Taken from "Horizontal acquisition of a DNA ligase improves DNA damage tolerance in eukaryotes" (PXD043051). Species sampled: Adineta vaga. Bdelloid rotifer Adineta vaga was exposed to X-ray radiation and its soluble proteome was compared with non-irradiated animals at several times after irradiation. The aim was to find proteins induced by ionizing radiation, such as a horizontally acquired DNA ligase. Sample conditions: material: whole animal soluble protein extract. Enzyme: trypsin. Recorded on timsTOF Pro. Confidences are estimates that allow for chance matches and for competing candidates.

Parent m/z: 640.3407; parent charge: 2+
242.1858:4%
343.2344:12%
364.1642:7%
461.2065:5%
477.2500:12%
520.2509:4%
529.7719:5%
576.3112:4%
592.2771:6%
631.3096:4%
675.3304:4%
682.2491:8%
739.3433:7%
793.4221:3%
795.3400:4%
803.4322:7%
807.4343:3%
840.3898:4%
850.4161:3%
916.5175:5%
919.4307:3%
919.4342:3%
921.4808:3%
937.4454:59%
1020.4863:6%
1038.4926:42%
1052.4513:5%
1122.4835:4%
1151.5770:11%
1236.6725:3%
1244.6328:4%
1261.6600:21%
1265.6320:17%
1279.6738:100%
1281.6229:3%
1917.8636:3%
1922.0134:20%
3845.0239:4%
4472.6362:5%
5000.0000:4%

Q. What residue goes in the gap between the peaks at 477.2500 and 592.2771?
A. Gap: 115.0271 | Match: aspartate (D) | Residue mass: 115.0269

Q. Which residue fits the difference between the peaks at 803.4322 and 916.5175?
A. Gap of 113.0853 observed, consistent with residue mass 113.0841 for leucine or isoleucine (L/I).

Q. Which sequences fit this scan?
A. KLTPTFDLGC(cam)K (confidence 99%)

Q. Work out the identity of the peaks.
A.
364.1642: y3
477.2500: y4
592.2771: y5
739.3433: y6
840.3898: y7
937.4454: y8
1038.4926: y9
1151.5770: y10
242.1858: b2
343.2344: b3
803.4322: b7
916.5175: b8
919.4342: y8-H2O
1020.4863: y9-H2O
1279.6738: parent
461.2065: int PTFD
631.3096: int PTFDLG

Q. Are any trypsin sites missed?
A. Number missed: 1, directly after K1.

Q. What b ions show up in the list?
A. b2, b3, b7 and b8.

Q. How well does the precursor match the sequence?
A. Since the calculated m/z is 640.3394, the error works out to +2.1 ppm.

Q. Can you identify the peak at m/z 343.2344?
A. The ion b3 gives the peak at m/z 343.2344; it corresponds to the first 3 residues (KLT), charge 1+.